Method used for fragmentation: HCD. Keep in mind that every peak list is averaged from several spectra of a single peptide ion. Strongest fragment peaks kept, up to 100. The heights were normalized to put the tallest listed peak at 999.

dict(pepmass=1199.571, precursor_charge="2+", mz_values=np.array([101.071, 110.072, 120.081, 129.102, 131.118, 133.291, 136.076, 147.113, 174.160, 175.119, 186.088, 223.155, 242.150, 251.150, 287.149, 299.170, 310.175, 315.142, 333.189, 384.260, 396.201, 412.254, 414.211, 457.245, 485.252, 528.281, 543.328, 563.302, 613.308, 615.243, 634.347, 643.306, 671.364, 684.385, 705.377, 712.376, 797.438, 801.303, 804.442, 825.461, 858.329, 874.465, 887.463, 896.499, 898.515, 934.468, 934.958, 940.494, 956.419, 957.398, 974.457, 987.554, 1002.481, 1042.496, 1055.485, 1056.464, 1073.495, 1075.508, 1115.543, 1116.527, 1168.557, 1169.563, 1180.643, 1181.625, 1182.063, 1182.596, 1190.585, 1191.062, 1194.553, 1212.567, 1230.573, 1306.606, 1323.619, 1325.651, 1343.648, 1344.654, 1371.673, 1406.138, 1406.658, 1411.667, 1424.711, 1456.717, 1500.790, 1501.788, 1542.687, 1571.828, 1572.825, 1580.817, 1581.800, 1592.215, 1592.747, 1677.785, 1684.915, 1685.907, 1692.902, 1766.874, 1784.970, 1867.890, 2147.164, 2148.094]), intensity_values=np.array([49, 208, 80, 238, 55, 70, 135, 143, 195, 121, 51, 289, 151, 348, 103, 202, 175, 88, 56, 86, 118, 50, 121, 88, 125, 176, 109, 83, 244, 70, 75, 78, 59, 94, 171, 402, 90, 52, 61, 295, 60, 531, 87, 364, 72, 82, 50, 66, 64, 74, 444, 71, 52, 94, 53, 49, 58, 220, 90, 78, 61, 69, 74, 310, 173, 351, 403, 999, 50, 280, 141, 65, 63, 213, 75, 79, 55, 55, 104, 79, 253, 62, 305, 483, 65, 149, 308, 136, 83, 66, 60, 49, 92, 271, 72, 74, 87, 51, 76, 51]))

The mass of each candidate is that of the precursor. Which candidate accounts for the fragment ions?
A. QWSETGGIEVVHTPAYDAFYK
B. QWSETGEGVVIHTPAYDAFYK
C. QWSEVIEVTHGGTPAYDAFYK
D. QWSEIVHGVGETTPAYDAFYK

The answer is B. b and y ions matched in the spectrum: 16 for A, 18 for B, 14 for C and 14 for D.

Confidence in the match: 0.99
Matched peaks: y1 = 147.113, y2 = 310.175, y3 = 457.245, y4 = 528.281, y5 = 643.306, y9 = 1075.508, y10 = 1212.567, y11 = 1325.651, y14 = 1580.817, y16 = 1766.874, y17 = 1867.890, y17^2 = 934.468, y19^2 = 1042.496, b2 = 315.142, b10 = 1073.495, b12 = 1323.619, b13 = 1424.711, b15 = 1592.747, y1-H2O = 129.102, y10-H2O = 1194.553, b5-NH3 = 615.243, b7-NH3 = 801.303, b8-NH3 = 858.329, b9-H2O = 956.419, b9-NH3 = 957.398, b10-H2O = 1055.485, b10-NH3 = 1056.464, b11-H2O = 1168.557, b11-NH3 = 1169.563, b12-NH3 = 1306.606, b13-H2O = 1406.658, a1 = 101.071, a2 = 287.149, p-H2O^2 = 1190.585, p-NH3^2 = 1191.062, immonium H = 110.072, immonium F = 120.081, immonium Y = 136.076, y17^2 isotope = 934.958, y14 isotope = 1581.800